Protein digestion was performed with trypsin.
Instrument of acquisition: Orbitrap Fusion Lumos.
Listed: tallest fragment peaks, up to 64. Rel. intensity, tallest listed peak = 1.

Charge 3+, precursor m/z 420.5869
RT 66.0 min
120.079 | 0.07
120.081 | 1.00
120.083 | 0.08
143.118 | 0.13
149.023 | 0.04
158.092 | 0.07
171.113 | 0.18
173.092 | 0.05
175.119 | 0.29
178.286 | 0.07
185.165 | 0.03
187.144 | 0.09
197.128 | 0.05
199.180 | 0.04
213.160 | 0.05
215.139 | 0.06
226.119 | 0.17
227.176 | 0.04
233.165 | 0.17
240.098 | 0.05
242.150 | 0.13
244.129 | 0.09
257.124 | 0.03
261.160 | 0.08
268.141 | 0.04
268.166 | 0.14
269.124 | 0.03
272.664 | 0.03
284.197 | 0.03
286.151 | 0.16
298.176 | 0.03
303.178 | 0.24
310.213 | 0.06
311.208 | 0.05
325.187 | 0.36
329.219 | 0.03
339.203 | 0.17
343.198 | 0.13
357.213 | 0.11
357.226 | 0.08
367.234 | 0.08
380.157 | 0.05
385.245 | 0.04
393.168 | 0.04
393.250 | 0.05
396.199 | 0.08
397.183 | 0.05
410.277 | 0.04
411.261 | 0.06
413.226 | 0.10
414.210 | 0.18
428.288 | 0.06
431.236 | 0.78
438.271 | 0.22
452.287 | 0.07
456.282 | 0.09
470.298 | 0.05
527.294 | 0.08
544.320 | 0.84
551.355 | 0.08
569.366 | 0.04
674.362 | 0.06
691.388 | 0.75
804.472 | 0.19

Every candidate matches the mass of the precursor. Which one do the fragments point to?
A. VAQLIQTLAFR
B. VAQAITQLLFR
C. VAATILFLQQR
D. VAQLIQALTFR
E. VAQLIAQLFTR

Answer: C
Matched b and y ion counts: 2 for A, 2 for B, 12 for C, 2 for D and 2 for E.

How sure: very high, 99%
Annotated peaks:
| m/z | ion |
|---|---|
| 120.081 | imm F |
| 544.320 | y4 |
| 431.236 | y3 |
| 691.388 | y5 |
| 325.187 | b4-H2O |
| 175.119 | y1 |
| 303.178 | y2 |
| 438.271 | b5-H2O |
| 804.472 | y6 |
| 414.210 | y3-NH3 |
| 171.113 | b2 |
| 233.165 | int(LF-CO) |
| 226.119 | int(AAT-H2O) |
| 286.151 | y2-NH3 |
| 143.118 | a2 |
| 242.150 | b3 |
| 343.198 | b4 |
| 357.213 | int(AATI) |
| 413.226 | y3-H2O |
| 244.129 | int(AAT) |
| 456.282 | b5 |
| 187.144 | int(TI-CO) |
| 551.355 | b6-H2O |
| 527.294 | y4-NH3 |
| 261.160 | int(LF) |
| 158.092 | y1-NH3 |
| 674.362 | y5-NH3 |
| 215.139 | int(TI) |
| 428.288 | a5 |
| 173.092 | int(AT) |
| 197.128 | int(TI-H2O) |
| 199.180 | int(IL-CO) |
| 569.366 | b6 |
| 227.176 | int(IL) |
| 272.664 | y4²⁺ |
| 257.124 | int(QQ) |